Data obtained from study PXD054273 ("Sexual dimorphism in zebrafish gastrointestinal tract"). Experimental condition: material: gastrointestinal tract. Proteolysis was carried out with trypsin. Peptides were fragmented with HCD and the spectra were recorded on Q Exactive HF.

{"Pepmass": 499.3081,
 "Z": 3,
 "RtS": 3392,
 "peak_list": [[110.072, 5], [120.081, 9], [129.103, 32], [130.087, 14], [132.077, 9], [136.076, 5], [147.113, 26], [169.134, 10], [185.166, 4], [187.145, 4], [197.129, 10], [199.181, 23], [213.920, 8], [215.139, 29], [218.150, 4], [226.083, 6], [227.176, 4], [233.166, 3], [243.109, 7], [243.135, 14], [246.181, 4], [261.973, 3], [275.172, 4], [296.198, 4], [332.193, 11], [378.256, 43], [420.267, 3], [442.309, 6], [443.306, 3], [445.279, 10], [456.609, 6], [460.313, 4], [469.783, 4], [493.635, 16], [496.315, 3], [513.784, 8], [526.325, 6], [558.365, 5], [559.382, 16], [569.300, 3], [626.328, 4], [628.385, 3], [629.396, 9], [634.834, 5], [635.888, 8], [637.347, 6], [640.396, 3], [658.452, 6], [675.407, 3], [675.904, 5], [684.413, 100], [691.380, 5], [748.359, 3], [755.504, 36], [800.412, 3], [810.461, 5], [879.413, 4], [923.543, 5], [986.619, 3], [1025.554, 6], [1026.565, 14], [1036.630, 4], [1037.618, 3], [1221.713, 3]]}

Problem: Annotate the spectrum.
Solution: 147.113 (y1); 218.150 (y2); 275.172 (y3); 332.193 (y4); 445.279 (y5); 558.365 (y6); 629.396 (y7); 635.888 (y12^2); 684.413 (y13^2); 456.609 (y13^3); 469.783 (b8^2); 526.325 (b9^2); 675.407 (b13^2); 129.103 (y1-H2O); 130.087 (y1-NH3); 675.904 (y13-NH3^2); 493.635 (precursor-NH3^3); 120.081 (imm. F)

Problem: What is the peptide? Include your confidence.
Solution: KPQRPFLAILGGAK, confident